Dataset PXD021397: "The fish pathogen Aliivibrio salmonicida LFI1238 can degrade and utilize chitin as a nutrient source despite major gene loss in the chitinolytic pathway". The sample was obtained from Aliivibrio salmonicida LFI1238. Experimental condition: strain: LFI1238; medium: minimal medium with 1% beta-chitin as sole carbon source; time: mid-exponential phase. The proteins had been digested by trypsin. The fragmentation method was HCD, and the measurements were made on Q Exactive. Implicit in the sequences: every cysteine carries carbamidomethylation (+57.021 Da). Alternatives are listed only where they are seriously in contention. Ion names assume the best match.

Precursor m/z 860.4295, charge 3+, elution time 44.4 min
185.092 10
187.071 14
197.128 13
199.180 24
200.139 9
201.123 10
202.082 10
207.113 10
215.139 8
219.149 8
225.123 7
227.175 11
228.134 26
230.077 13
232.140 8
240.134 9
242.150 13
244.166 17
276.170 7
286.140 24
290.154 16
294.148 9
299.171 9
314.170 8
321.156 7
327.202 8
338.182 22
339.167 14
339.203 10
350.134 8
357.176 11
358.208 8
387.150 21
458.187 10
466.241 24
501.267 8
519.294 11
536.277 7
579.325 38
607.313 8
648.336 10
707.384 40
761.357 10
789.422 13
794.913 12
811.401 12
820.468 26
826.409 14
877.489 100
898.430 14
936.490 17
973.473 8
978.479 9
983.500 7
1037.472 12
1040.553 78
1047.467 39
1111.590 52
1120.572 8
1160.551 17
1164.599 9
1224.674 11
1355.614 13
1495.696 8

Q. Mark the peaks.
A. 338.18 = y2 +YR, 466.24 = y3 +Q, 579.33 = y4 +L, 707.38 = y5 +Q, 820.47 = y6 +L, 877.49 = y7 +G, 1040.55 = y8 +Y, 1111.59 = y9 +A, 1224.67 = y10 +L, 276.17 = b2 +FK, 648.34 = b6, 811.40 = b7 +Y, 898.43 = b8 +S, 1355.61 = b13, 321.16 = y2-NH3, 185.09 = int. SP, 187.07 = int. DA, 242.15 = int. LQ, 286.14 = int. N[+0.9840]GI, 299.17 = int. GLQ, 387.15 = int. PSSD, 458.19 = int. PSSDA

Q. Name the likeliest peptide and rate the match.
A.
  FKSN[+0.9840]GIYSPSSDALAYGLQLQYR, 95%